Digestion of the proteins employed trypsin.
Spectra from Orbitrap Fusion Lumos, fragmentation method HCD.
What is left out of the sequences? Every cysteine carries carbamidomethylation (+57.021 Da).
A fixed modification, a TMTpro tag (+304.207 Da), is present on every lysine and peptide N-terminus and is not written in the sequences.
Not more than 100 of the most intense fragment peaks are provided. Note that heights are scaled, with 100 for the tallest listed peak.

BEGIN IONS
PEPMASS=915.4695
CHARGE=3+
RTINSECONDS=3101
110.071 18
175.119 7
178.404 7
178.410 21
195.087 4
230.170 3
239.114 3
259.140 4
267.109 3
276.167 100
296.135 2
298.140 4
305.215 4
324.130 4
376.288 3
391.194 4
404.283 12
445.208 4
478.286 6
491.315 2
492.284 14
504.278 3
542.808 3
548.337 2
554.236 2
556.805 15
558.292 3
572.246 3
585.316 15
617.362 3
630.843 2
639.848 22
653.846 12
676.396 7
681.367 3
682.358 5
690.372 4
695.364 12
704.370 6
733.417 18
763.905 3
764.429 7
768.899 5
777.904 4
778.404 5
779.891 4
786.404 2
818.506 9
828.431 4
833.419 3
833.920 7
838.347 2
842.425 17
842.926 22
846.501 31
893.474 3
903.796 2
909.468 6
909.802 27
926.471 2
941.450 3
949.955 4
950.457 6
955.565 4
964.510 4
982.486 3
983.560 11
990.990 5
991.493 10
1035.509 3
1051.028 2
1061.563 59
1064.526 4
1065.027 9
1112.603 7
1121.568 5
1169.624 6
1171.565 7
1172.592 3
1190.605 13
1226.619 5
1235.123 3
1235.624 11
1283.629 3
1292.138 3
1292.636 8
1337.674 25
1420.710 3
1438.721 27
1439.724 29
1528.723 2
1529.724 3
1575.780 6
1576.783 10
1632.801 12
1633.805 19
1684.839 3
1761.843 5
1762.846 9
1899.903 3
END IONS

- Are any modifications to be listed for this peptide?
  No reportable modification.

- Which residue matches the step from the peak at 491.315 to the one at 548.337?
  A difference of 57.022 is observed; it matches glycine (G), residue mass 57.021.

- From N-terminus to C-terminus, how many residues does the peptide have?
  Peptide length = 22 residues.

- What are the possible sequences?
  - VSGQGLHEGHTFEPAEFIIDTR: 0.99

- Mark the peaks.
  [(175.119, "y1"), (276.167, "y2"), (391.194, "y3"), (504.278, "y4"), (617.362, "y5"), (764.429, "y6"), (893.474, "y7"), (964.510, "y8"), (1061.563, "y9"), (1190.605, "y10"), (1337.674, "y11"), (1438.721, "y12"), (1575.780, "y13"), (1632.801, "y14"), (1761.843, "y15"), (949.955, "y16++"), (404.283, "b1"), (491.315, "b2"), (548.337, "b3"), (676.396, "b4"), (733.417, "b5"), (846.501, "b6"), (983.560, "b7"), (492.284, "b7++"), (1112.603, "b8"), (556.805, "b8++"), (1169.624, "b9"), (585.316, "b9++"), (653.846, "b10++"), (704.370, "b11++"), (777.904, "b12++"), (842.425, "b13++"), (926.471, "b15++"), (990.990, "b16++"), (1064.526, "b17++"), (1235.123, "b20++"), (259.140, "y2-NH3"), (1172.592, "y10-H2O"), (1420.710, "y12-H2O"), (941.450, "y16-NH3++"), (695.364, "b11-H2O++"), (768.899, "b12-H2O++"), (833.419, "b13-H2O++"), (982.486, "b16-NH3++"), (1226.619, "b20-NH3++"), (376.288, "a1"), (818.506, "a6"), (955.565, "a7"), (909.468, "precursor-H2O+++"), (909.802, "precursor-NH3+++"), (195.087, "int. GH"), (239.114, "int. HT"), (267.109, "int. HE"), (296.135, "int. GHT"), (298.140, "int. EPA"), (324.130, "int. HEG"), (445.208, "int. FEPA"), (558.292, "int. PAEFI"), (110.071, "immonium H"), (305.215, "tag ion"), (778.404, "b12++ M+1"), (842.926, "b13++ M+1"), (950.457, "y16++ M+1"), (991.493, "b16++ M+1"), (1065.027, "b17++ M+1"), (1439.724, "y12 M+1"), (1576.783, "y13 M+1"), (1633.805, "y14 M+1"), (1762.846, "y15 M+1")]